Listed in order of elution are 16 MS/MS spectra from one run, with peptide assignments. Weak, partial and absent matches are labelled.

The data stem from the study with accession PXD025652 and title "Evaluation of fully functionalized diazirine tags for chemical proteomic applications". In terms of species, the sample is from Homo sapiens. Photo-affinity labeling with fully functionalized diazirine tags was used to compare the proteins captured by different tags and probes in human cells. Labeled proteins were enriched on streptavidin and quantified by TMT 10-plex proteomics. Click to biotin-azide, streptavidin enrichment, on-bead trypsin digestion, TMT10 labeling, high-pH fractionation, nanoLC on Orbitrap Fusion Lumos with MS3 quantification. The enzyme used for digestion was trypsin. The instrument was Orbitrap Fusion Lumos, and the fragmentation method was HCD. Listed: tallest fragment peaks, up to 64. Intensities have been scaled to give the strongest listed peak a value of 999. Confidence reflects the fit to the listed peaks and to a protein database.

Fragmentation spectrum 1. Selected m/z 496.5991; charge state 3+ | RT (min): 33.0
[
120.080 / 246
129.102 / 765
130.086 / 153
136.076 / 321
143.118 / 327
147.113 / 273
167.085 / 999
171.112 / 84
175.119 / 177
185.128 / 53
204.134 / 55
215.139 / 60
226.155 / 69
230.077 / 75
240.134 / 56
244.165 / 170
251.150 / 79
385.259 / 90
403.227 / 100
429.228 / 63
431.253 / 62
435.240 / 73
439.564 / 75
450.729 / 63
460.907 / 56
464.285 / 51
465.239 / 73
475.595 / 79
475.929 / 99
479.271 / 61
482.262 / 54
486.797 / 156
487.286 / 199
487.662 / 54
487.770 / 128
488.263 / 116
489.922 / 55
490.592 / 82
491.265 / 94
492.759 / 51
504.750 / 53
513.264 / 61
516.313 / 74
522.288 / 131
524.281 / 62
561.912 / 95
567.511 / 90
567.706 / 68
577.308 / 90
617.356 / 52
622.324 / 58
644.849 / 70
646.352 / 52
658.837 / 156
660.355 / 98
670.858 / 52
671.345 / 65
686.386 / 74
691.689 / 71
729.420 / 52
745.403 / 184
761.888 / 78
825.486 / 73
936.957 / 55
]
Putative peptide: GLYKQGQHWLEK with an M+1 precursor (confidence 70%)
Measured neutral mass: 1486.775 Da (M+1 peak)
Fragment assignments:
- 147.11: y1
- 513.26: y8++
- 577.31: y9++
- 658.84: y10++
- 439.56: y10+++
- 171.11: b2
- 129.10: y1-H2O
- 130.09: y1-NH3
- 504.75: y8-NH3++
- 143.12: a2
- 490.59: parent-NH3+++
- 136.08: Y immonium

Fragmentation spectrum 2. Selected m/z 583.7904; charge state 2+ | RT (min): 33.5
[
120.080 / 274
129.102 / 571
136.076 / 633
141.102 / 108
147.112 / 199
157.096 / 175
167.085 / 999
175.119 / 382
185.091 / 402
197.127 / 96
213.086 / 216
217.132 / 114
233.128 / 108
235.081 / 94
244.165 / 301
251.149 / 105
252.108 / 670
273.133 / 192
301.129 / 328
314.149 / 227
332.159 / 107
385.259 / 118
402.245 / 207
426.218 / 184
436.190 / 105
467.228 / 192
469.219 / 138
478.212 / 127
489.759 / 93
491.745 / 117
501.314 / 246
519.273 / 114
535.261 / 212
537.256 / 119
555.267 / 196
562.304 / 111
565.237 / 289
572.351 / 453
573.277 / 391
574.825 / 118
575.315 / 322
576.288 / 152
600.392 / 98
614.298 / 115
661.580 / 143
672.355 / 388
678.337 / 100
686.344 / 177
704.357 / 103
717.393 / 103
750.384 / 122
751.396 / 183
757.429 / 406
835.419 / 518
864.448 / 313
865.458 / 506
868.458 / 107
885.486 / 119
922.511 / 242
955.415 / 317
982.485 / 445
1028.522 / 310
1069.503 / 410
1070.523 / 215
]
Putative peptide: PSFYVFNHR (confidence 99%)
Calculated monoisotopic mass: 1165.5669 Da; Precursor error: -0.5 ppm; Bonds covered: 6 of 8; Measured neutral mass: 1165.566 Da; Specificity: one end was not made by the enzyme; Residues the ladder does not order: V5-F6, N7-H8
Fragment assignments:
- 175.12: y1
- 426.22: y3
- 672.36: y5
- 835.42: y6
- 982.49: y7
- 491.75: y7++
- 535.26: y8++
- 185.09: b2
- 332.16: b3
- 314.15: b3-H2O
- 157.10: a2
- 120.08: F immonium
- 136.08: Y immonium

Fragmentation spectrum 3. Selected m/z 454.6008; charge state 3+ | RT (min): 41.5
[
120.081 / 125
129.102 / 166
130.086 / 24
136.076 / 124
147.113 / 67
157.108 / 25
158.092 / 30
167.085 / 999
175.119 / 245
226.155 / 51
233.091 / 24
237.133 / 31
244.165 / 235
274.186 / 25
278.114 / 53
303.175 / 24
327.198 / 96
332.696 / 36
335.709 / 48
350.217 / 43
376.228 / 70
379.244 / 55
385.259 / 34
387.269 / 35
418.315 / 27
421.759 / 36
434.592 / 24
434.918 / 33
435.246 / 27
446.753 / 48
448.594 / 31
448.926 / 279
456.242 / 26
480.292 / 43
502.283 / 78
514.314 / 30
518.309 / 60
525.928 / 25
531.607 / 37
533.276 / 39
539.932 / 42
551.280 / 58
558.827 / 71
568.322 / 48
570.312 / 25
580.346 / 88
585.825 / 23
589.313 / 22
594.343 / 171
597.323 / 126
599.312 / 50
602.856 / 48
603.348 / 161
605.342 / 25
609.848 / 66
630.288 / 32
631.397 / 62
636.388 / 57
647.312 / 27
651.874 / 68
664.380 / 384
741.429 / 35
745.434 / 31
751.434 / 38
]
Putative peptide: RTFLRQALEAR with an M+1 precursor (confidence 35%) / RPSPRRRPSPR (confidence 15%)
Measured neutral mass: 1360.781 Da (M+1 peak)
Fragment assignments (best match):
- 175.12: y1
- 518.31: b4
- 157.11: y1-H2O
- 158.09: y1-NH3
- 448.59: parent-NH3+++
- 120.08: F immonium
- 448.93: parent-NH3+++ iso1

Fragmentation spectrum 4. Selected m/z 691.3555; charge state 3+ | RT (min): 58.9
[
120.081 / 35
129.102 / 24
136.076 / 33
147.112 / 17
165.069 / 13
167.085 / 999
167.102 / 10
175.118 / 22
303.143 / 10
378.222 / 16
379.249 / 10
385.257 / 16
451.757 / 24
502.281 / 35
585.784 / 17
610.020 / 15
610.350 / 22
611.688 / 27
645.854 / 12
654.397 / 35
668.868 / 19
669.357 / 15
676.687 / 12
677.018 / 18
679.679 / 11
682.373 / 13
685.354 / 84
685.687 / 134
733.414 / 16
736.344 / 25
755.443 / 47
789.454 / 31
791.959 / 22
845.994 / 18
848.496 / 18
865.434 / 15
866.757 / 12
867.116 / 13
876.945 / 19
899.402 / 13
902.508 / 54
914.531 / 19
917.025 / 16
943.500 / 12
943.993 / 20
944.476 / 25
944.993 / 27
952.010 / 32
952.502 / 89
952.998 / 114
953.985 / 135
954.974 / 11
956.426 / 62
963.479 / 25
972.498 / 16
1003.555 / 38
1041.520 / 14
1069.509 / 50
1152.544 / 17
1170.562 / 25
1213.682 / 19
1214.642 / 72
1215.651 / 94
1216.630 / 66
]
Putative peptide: N[Deamidated]AIGVYGILTLC[Carbamidomethyl]EAFSSQK (confidence 65%) / NAIGVYGILTLC[Carbamidomethyl]EAFSSQK with an M+1 precursor (confidence 5%)
Measured neutral mass: 2071.045 Da
Fragment assignments (best match):
- 147.11: y1
- 956.43: y8
- 1069.51: y9
- 1170.56: y10
- 585.78: y10++
- 943.50: y17++
- 902.51: b9
- 1003.56: b10
- 129.10: y1-H2O
- 1152.54: y10-H2O
- 685.35: parent-H2O+++
- 685.69: parent-NH3+++
- 120.08: F immonium
- 136.08: Y immonium

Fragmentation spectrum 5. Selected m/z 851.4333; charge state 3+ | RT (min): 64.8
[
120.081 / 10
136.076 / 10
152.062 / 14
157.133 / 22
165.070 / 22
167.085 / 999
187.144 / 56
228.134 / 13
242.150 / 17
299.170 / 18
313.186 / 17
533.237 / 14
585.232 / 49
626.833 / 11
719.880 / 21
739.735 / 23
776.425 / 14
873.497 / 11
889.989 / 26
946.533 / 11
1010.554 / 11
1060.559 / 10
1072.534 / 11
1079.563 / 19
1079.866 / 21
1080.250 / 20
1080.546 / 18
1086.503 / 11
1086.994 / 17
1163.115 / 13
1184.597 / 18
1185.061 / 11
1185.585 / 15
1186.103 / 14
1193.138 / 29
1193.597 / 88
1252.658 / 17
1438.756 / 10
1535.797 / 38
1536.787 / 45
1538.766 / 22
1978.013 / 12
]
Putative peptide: C[Trioxidation]PSPPMINLISVGGQHQGVFGLPR (confidence 35%)
Measured neutral mass: 2551.278 Da
Fragment assignments:
- 873.50: y8
- 1010.55: y9
- 1252.66: y12
- 626.83: y12++
- 1438.76: y14
- 719.88: y14++
- 776.43: y15++
- 889.99: y17++
- 946.53: y18++
- 739.74: y21+++
- 120.08: F immonium

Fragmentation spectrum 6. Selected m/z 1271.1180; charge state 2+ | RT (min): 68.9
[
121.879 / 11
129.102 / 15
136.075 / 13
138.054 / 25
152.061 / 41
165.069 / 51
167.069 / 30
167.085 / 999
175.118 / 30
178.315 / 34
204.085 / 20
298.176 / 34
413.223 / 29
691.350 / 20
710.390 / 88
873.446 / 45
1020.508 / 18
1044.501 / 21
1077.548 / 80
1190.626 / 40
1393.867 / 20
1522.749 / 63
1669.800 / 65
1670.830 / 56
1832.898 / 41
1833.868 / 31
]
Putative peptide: SPLC[Carbamidomethyl]TFYFSNMLGFYPSITHR with an M+3 precursor (confidence 90%)
Calculated monoisotopic mass: 2537.1872 Da; Bonds covered: 11 of 20; Measured neutral mass: 2540.221 Da (M+3 peak); Residues the ladder does not order: S1-L3, C4-F6, S9-M11, P16-I18, T19-H20
Fragment assignments:
- 175.12: y1
- 413.22: y3
- 710.39: y6
- 873.45: y7
- 1020.51: y8
- 1077.55: y9
- 1190.63: y10
- 1522.75: y13
- 1669.80: y14
- 1832.90: y15
- 298.18: b3
- 136.08: Y immonium

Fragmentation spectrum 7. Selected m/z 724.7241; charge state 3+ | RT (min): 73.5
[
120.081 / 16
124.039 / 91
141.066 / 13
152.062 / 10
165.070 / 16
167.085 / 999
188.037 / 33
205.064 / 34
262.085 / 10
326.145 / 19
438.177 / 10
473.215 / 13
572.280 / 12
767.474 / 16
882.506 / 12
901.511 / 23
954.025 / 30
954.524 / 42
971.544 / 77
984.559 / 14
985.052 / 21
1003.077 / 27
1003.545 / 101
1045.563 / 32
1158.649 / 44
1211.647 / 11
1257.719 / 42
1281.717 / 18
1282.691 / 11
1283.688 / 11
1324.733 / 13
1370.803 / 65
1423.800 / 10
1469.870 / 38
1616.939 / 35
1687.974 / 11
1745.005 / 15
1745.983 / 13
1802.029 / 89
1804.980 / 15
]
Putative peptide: NSSHAGAFVIVTEEAIAKGIR with an M+2 precursor (confidence 45%)
Measured neutral mass: 2171.150 Da (M+2 peak)
Fragment assignments:
- 1616.94: y15
- 1745.01: y17
- 985.05: y19++
- 120.08: F immonium

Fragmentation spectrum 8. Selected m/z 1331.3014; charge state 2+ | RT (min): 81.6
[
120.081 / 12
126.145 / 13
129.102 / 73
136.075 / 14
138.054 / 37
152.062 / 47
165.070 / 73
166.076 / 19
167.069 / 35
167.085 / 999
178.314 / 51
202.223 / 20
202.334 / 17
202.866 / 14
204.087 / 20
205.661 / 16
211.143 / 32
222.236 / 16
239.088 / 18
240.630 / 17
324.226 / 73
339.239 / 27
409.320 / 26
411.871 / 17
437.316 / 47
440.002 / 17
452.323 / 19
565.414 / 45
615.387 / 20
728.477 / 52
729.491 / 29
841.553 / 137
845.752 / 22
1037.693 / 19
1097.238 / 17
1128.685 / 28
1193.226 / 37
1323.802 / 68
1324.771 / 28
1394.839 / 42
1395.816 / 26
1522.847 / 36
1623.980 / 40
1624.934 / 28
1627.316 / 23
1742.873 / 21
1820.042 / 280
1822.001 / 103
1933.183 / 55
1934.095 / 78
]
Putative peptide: LYKPLILPVTQAPIFISFFIALR with an M+1 precursor (confidence 90%)
Calculated monoisotopic mass: 2659.5869 Da; Bonds covered: 7 of 22; Measured neutral mass: 2660.588 Da (M+1 peak); Residues the ladder does not order: L1-K3, P4-L5, P8-V9, T10-Q11, P13-R23
Fragment assignments:
- 1323.80: y11
- 1394.84: y12
- 1820.04: y16
- 1128.69: y20++
- 615.39: b5
- 728.48: b6
- 841.55: b7
- 1037.69: b9
- 339.24: internal KPL
- 437.32: internal PLIL
- 452.32: internal KPLI
- 120.08: F immonium
- 136.08: Y immonium

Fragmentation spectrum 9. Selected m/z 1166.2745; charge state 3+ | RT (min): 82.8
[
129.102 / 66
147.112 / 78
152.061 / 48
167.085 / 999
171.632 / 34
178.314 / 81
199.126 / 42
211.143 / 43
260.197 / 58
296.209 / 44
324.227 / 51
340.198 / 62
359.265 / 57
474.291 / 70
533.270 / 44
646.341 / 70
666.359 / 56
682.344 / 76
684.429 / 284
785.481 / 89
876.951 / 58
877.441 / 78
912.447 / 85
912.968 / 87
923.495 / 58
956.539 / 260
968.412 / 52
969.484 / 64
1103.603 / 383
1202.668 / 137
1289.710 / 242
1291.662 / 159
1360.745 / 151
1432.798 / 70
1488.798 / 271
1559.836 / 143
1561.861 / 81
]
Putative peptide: GDNPNKPMNPLITGVFGAIAGAASVFGNTPLDVIK with an M+1 precursor (confidence 60%)
Measured neutral mass: 3495.802 Da (M+1 peak)
Fragment assignments:
- 147.11: y1
- 260.20: y2
- 359.27: y3
- 474.29: y4
- 684.43: y6
- 785.48: y7
- 956.54: y9
- 1103.60: y10
- 1202.67: y11
- 1289.71: y12
- 1360.75: y13
- 1488.80: y15
- 1559.84: y16
- 968.41: b9
- 1291.66: b12
- 876.95: b17++
- 912.45: b18++
- 129.10: y1-H2O
- 211.14: internal PL
- 324.23: internal PLI
- 340.20: internal PNK
- 666.36: internal PMNPLI

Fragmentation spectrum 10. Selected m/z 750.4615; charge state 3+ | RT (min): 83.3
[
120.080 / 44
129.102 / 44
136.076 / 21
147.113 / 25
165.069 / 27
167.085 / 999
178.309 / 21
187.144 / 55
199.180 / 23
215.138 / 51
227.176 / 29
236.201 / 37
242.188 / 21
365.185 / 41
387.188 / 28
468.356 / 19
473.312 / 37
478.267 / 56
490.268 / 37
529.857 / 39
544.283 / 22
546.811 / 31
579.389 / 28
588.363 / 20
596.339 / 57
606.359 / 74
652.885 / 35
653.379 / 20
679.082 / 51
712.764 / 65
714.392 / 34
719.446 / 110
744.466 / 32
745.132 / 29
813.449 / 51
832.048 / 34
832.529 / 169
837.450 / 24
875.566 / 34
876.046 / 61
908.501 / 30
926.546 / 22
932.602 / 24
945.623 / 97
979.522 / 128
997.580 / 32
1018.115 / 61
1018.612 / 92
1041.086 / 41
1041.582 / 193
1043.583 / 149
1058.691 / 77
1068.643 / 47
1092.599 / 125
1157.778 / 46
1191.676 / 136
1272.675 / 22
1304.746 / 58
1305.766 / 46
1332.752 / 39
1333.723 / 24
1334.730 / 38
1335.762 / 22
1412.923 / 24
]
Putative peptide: LTGDLSHLAAIVILLLKIW[Dioxidation]K (confidence 90%)
Calculated monoisotopic mass: 2248.3559 Da; Precursor error: +3.0 ppm; Bonds covered: 17 of 19; Measured neutral mass: 2248.363 Da; Residues the ladder does not order: G3-D4, H7-L8
Fragment assignments:
- 147.11: y1
- 365.19: y2
- 478.27: y3
- 606.36: y4
- 719.45: y5
- 832.53: y6
- 945.62: y7
- 473.31: y7++
- 1058.69: y8
- 529.86: y8++
- 1157.78: y9
- 579.39: y9++
- 1412.92: y12
- 832.05: y14++
- 875.57: y15++
- 1018.12: y18++
- 679.08: y18+++
- 1068.64: y19++
- 712.76: y19+++
- 215.14: b2
- 387.19: b4
- 837.45: b8
- 908.50: b9
- 979.52: b10
- 490.27: b10++
- 1092.60: b11
- 546.81: b11++
- 1191.68: b12
- 596.34: b12++
- 1304.75: b13
- 652.89: b13++
- 129.10: y1-H2O
- 187.14: a2
- 744.47: parent-H2O+++
- 199.18: internal IL-CO
- 227.18: internal IL
- 242.19: internal LK
- 468.36: internal LLLK
- 1018.61: y18++ iso1

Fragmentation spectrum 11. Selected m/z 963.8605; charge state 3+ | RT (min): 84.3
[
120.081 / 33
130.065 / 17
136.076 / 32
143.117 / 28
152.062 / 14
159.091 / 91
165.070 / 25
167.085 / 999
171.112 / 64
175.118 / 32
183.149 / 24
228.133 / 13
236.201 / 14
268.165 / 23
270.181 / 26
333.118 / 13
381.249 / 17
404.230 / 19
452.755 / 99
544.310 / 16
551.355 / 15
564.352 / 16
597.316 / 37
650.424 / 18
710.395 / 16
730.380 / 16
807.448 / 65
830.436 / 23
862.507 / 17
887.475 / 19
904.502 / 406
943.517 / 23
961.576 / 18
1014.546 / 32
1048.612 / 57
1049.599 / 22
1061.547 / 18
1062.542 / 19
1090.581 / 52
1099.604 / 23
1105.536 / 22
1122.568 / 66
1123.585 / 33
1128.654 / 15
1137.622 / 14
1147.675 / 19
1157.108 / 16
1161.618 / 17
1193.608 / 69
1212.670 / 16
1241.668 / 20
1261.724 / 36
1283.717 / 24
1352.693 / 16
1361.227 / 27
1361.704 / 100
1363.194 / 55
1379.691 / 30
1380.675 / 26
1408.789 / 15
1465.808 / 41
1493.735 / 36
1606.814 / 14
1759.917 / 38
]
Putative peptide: AVVPLGLYTGQLALNWAW[Dioxidation]PPIFFGAR (confidence 85%) / AVVPLGLYTGQLALNW[Dioxidation]AWPPIFFGAR (confidence 5%)
Calculated monoisotopic mass: 2888.5378 Da; Precursor error: +7.6 ppm; Bonds covered: 14 of 25; Measured neutral mass: 2888.560 Da; Residues the ladder does not order: A1-V2, P4-L7, Y8-Q11, L12-A13, F22-A25
Fragment assignments (best match):
- 175.12: y1
- 597.32: y5
- 710.40: y6
- 807.45: y7
- 404.23: y7++
- 904.50: y8
- 452.76: y8++
- 1122.57: y9
- 1193.61: y10
- 1379.69: y11
- 1493.74: y12
- 1606.81: y13
- 171.11: b2
- 270.18: b3
- 650.42: b7
- 1099.60: b11
- 887.48: y8-NH3
- 1105.54: y9-NH3
- 143.12: a2
- 268.17: internal PLG
- 381.25: internal PLGL
- 544.31: internal PLGLY
- 120.08: F immonium
- 136.08: Y immonium
- 159.09: W immonium

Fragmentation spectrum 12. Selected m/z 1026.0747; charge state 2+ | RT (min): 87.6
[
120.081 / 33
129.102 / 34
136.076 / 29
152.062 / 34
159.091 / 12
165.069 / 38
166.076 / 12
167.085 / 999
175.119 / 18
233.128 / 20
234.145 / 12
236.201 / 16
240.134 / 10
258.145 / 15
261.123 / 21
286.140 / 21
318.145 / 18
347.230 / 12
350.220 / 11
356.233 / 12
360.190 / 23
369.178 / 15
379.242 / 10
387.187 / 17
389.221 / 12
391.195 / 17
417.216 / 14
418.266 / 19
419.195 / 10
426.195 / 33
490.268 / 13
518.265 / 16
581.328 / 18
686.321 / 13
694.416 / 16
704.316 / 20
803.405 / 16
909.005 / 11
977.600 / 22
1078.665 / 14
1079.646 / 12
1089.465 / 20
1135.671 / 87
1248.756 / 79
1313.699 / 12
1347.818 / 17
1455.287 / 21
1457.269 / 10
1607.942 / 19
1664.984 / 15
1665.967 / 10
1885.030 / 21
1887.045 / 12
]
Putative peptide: [Formyl]-TGVTGPYVLGTGLILYALSK (confidence 85%)
Calculated monoisotopic mass: 2050.1350 Da; Precursor error: -0.1 ppm; Bonds covered: 13 of 19; Measured neutral mass: 2050.135 Da; Residues the ladder does not order: T1-V3, P6-Y7, G12-I14, S19-K20
Fragment assignments:
- 234.15: y2
- 347.23: y3
- 418.27: y4
- 581.33: y5
- 694.42: y6
- 977.60: y9
- 1078.67: y10
- 1135.67: y11
- 1248.76: y12
- 1347.82: y13
- 1607.94: y15
- 1664.98: y16
- 286.14: b3
- 387.19: b4
- 704.32: b7
- 803.41: b8
- 129.10: y1-H2O
- 369.18: b4-H2O
- 426.20: b5-H2O
- 686.32: b7-H2O
- 1887.05: b19-H2O
- 258.15: a3
- 318.15: internal GPY
- 360.19: internal PYV
- 417.22: internal GPYV
- 419.20: internal TGPY
- 136.08: Y immonium

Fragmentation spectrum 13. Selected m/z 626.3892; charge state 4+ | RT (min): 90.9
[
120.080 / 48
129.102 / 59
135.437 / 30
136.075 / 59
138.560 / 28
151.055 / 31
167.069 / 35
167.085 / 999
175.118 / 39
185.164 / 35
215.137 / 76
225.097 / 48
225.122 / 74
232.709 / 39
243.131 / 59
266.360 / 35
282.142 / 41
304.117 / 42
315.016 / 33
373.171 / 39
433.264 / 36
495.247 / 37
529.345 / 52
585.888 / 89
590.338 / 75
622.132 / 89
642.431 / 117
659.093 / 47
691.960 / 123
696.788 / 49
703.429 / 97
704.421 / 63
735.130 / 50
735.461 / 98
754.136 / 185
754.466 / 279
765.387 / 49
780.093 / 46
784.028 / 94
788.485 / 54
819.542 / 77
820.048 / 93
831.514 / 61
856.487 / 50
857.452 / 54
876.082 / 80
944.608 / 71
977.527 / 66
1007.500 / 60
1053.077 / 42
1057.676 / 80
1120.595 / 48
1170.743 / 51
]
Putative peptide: [Formyl]-LTGDLSHLAAIVILLLKIWKTR (confidence 80%)
Measured neutral mass: 2501.528 Da
Fragment assignments:
- 175.12: y1
- 590.34: y4
- 703.43: y5
- 831.51: y6
- 944.61: y7
- 1057.68: y8
- 529.35: y8++
- 585.89: y9++
- 642.43: y10++
- 691.96: y11++
- 784.03: y13++
- 819.54: y14++
- 876.08: y15++
- 659.09: y17+++
- 696.79: y18+++
- 735.13: y19+++
- 754.14: y20+++
- 243.13: b2
- 1007.50: b10
- 1120.60: b11
- 225.12: b2-H2O
- 282.14: b3-H2O
- 495.25: b10-H2O++
- 215.14: a2
- 622.13: parent-NH3++++
- 225.10: internal SH
- 373.17: internal GDLS
- 735.46: y19+++ iso1
- 754.47: y20+++ iso1
- 820.05: y14++ iso1

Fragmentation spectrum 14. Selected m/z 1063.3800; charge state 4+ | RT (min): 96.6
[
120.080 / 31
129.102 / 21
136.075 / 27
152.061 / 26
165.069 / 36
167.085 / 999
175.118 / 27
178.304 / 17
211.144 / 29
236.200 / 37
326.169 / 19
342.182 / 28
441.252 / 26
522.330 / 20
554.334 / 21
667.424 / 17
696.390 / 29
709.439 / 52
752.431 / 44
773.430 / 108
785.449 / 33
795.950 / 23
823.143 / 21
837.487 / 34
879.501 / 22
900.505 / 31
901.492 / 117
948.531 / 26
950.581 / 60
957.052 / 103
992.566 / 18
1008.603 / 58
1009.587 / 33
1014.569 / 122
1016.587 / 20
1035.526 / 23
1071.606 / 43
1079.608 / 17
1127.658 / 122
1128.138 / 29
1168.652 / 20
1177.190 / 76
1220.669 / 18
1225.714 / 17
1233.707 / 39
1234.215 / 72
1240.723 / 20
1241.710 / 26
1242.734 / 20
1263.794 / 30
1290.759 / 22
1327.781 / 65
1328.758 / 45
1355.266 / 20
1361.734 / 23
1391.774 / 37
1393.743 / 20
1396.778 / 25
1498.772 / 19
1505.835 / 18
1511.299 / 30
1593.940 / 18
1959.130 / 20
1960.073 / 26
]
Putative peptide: IKNALAHFLPQGTPTPLIPMLVIIETISLLIQPM[Oxidation]ALAVR with an M+1 precursor (confidence 90%)
Calculated monoisotopic mass: 4248.4510 Da; Bonds covered: 13 of 38; Measured neutral mass: 4249.491 Da (M+1 peak); Residues the ladder does not order: I1-L9, P10-Q11, G12-T13, P14-L17, P19-V22, I23-I27, P33-V38
Fragment assignments:
- 175.12: y1
- 773.43: y7
- 901.49: y8
- 1014.57: y9
- 1127.66: y10
- 1240.72: y11
- 1327.78: y12
- 1225.71: y22++
- 1008.60: b9
- 1233.71: b11
- 1391.77: b13
- 696.39: b13++
- 900.51: b17++
- 957.05: b18++
- 1177.19: b22++
- 837.49: y8-CH4SO
- 950.58: y9-CH4SO
- 522.33: b5-H2O
- 948.53: b18-NH3++
- 1168.65: b22-NH3++
- 1396.78: b26-NH3++
- 342.18: internal IPM
- 441.25: internal PMLV
- 554.33: internal PMLVI
- 120.08: F immonium

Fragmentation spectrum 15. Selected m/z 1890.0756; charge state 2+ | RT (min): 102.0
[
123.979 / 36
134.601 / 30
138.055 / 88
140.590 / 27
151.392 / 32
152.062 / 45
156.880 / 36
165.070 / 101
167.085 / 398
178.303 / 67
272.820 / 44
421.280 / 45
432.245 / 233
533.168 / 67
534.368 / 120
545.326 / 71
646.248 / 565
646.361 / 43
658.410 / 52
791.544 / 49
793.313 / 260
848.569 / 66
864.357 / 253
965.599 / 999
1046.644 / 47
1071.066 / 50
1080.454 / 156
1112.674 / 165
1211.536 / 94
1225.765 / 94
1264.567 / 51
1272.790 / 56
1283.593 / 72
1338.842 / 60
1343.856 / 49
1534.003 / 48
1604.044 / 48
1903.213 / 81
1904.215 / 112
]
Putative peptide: [Formyl]-M[Oxidation]NENLFASFIAPTILGLPAAVLIILFPPLLIPTSK (confidence 40%)
Measured neutral mass: 3778.137 Da
Fragment assignments:
- 432.25: y4
- 545.33: y5
- 658.41: y6
- 965.60: y9
- 1112.67: y10
- 1225.77: y11
- 1338.84: y12
- 1903.21: y18
- 533.17: b4
- 646.25: b5
- 793.31: b6
- 864.36: b7
- 1211.54: b10
- 1080.45: b9-H2O
- 1264.57: b11-H2O
- 421.28: internal PPLL
- 534.37: internal PPLLI
- 1904.22: y18 iso1

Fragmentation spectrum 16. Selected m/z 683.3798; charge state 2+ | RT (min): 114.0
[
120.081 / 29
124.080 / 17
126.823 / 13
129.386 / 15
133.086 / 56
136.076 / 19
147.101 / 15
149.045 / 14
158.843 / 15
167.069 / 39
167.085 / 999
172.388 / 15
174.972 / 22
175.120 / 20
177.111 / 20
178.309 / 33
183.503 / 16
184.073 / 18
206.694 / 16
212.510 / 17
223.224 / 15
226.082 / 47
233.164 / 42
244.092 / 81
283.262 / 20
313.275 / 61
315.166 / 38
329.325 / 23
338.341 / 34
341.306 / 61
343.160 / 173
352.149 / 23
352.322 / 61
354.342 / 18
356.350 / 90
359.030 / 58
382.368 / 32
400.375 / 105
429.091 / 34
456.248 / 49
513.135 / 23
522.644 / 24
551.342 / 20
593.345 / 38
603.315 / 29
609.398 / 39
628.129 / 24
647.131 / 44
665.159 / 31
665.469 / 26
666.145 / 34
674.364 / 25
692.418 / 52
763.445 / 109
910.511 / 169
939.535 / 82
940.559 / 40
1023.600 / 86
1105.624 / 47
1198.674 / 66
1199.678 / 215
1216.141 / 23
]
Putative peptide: [Formyl]-SQVLFAVVFTAR (confidence 90%)
Calculated monoisotopic mass: 1364.7452 Da; Precursor error: -0.1 ppm; Bonds covered: 7 of 11; Measured neutral mass: 1364.745 Da; Residues the ladder does not order: S1-Q2, V8-A11
Fragment assignments:
- 175.12: y1
- 593.35: y5
- 692.42: y6
- 763.45: y7
- 910.51: y8
- 1023.60: y9
- 244.09: b2
- 343.16: b3
- 456.25: b4
- 603.32: b5
- 1105.62: y10-NH3
- 226.08: b2-H2O
- 315.17: a3
- 674.36: parent-H2O++
- 120.08: F immonium